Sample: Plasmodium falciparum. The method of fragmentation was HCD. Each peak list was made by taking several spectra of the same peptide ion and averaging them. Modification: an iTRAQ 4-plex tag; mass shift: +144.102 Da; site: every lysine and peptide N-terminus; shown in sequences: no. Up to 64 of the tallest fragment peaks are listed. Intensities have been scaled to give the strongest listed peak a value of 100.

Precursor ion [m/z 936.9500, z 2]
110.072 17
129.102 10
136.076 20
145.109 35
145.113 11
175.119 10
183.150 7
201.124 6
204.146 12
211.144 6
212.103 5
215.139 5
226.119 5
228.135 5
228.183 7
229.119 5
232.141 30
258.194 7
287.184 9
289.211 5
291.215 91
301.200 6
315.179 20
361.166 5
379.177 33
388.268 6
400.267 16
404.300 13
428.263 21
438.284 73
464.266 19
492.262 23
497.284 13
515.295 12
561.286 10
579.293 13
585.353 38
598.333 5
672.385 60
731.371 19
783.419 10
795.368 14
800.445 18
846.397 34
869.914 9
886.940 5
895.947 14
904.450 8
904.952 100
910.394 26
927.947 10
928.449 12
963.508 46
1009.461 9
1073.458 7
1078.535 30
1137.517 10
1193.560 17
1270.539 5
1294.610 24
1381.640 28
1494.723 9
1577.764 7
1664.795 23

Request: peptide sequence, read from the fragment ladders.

Given a precursor m/z of 936.9500 and a charge of 2+, the neutral mass equals 1871.885 Da.

y series (read from the C-terminus; start 19.018, water plus a proton):
y1 291.215: +272.197 = K(+144.10)
y2 438.284: +147.069 = F
y3 585.353: +147.069 = F
y4 672.385: +87.032 = S
y5 800.445: +128.060 = Q
y6 963.508: +163.063 = Y
y7 1078.535: +115.027 = D
y8 1193.560: +115.025 = D
y9 1294.610: +101.050 = T
y10 1381.640: +87.030 = S
y11 1494.723: +113.083 = L/I
Last y ion to MH+: 378.17 = a gap (could be C + M, or M(+15.99) + S, after taking off the terminal +144.10, in either order)

b fragments, read from the N-terminus, starting with one proton (1.007):
b1 232.141: +231.134 = S with the terminal +144.10
b2 379.177: +147.036 = M(+15.99)
b3 492.262: +113.085 = L/I
b4 579.293: +87.031 = S
b6 795.368: +216.075 = a gap (could be C + L/I, or D + T, or E + S, in either order)
b7 910.394: +115.026 = D
b8 1073.458: +163.064 = Y

The matched sequence, SM[Oxidation]LSTDDYQSFFK, has a theoretical mass of 1871.886 Da. The steps do not tell L from I, so the letters chosen there are not shown by the ladders.

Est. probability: 99%
Marked peaks:
136.076	Imm-Y
145.109	tag ion
201.124	internal LS
204.146	a1
232.141	b1
291.215	y1
315.179	b2-CH4SO
361.166	b2-H2O
379.177	b2
428.263	b3-CH4SO
438.284	y2
464.266	a3
492.262	b3
515.295	b4-CH4SO
561.286	b4-H2O
579.293	b4
585.353	y3
672.385	y4
731.371	b6-CH4SO
783.419	y5-NH3
795.368	b6
800.445	y5
846.397	b7-CH4SO
904.952	p-CH4SO++
910.394	b7
927.947	p-H2O++
928.449	p-H2O++ isotope
963.508	y6
1009.461	b8-CH4SO
1073.458	b8
1078.535	y7
1137.517	b9-CH4SO
1193.560	y8
1270.539	b10-H2O
1294.610	y9
1381.640	y10
1494.723	y11
1577.764	y12-CH4SO